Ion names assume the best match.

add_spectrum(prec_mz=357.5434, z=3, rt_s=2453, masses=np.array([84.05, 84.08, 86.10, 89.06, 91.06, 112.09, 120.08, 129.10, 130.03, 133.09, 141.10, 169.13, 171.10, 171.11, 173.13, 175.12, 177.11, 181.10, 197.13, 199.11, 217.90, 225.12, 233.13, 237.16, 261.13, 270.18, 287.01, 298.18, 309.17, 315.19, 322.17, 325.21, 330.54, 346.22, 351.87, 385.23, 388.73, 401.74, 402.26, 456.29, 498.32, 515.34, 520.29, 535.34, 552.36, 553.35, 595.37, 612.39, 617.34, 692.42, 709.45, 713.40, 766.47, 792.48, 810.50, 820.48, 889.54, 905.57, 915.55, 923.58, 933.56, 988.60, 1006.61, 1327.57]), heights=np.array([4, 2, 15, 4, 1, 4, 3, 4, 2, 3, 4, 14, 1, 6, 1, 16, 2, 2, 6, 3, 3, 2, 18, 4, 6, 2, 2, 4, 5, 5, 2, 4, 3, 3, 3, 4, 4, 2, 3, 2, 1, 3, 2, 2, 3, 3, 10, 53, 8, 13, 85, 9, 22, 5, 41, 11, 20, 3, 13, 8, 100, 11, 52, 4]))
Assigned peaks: y1 +R (175.12), y3 +AR (402.26), y4 +I (515.34), y5 +P (612.39), y6 +P (709.45), y6+++ (237.16), y7 +T (810.50), y8 +L (923.58), b2 +M(+15.99)L (261.13), y3-NH3 (385.23), y4-NH3 (498.32), y5-NH3 (595.37), y6-NH3 (692.42), y7-H2O (792.48), y8-H2O (905.57), b2-CH4SO (197.13), a2 (233.13), precursor-NH3+++ (351.87), int. TP-CO (171.11), int. TP-H2O (181.10), int. TP (199.11), int. PPIAR (535.34), L/I immonium (86.10), R-NH3 immonium (112.09)
Assignment: M(+15.99)LTPPIARR [0.99]
PTMs: oxidation on M1
Molecular formula: C46H83N15O12S
Calculated mass: 1069.6066 Da
Matched intensity: 48%
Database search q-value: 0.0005
Protein: Fanconi anemia group D2 protein (FANCD2, Q9BXW9)
Residues: 979-987
Observed mass: 1069.608 Da

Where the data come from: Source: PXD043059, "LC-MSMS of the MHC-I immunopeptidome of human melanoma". Organism(s): Homo sapiens. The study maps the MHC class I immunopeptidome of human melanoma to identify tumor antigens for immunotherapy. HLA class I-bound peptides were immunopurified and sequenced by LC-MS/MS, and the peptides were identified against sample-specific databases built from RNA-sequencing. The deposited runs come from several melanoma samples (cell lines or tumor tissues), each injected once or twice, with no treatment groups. Take into account that no protease digestion was applied to these peptides. Spectrometer: orbitrap.